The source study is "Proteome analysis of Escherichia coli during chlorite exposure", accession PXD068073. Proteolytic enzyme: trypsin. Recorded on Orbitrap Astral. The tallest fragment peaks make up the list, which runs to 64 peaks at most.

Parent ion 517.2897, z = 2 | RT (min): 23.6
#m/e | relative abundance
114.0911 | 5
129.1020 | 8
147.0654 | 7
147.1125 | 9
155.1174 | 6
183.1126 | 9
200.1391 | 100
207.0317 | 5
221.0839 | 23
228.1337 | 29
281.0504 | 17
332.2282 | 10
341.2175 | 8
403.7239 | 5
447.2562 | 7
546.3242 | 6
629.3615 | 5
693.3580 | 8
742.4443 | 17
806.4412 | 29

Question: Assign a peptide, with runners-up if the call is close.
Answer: NILM[+15.9949]VDGKK - 0.99

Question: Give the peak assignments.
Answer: {"147.1125": "y1", "332.2282": "y3", "447.2562": "y4", "546.3242": "y5", "693.3580": "y6", "806.4412": "y7", "403.7239": "y7^2", "228.1337": "b2", "341.2175": "b3", "129.1020": "y1-H2O", "629.3615": "y6-CH4SO", "742.4443": "y7-CH4SO", "200.1391": "a2"}

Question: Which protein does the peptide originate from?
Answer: Small ribosomal subunit protein uS7 (rpsG, P66607), residues 28 to 36.

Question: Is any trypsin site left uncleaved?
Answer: 1, after K8.

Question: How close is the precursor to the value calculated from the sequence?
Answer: From the calculated m/z, 517.2892, an error of +1.0 ppm follows.